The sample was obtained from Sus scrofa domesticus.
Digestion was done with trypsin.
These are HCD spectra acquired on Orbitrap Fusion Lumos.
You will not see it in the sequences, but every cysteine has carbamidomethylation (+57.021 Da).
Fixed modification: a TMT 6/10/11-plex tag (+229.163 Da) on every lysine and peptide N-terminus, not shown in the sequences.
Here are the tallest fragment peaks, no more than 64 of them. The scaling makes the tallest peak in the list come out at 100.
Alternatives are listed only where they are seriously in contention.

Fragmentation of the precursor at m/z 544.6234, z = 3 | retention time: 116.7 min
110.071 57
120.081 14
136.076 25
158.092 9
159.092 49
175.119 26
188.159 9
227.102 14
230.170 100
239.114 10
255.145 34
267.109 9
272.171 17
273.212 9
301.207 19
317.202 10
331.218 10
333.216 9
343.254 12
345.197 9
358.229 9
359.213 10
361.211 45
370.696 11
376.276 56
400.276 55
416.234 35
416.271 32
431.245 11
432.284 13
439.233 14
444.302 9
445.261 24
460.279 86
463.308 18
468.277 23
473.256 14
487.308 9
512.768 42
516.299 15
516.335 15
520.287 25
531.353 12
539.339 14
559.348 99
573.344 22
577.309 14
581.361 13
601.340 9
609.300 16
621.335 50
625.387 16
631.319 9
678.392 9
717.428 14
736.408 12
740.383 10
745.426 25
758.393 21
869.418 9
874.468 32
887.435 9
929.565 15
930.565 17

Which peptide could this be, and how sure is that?
MVVWEHTFTPR
Certainty: firm

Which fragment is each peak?
230.170 cleaved tag, 559.348 b3, 460.279 b2, 110.071 immonium H, 621.335 y5, 159.092 immonium W, 361.211 b1, 255.145 y2-17, 874.468 b5, 175.119 y1, 520.287 y4, 745.426 b4, 758.393 y6, 272.171 y2, 120.081 immonium F, 717.428 a4, 432.284 a2, 531.353 a3, 370.696 y6-18^2, 740.383 y6-18, 239.114 internal HT, 158.092 y1-17, 333.216 a1, 267.109 internal EH, 887.435 y7, 869.418 y7-18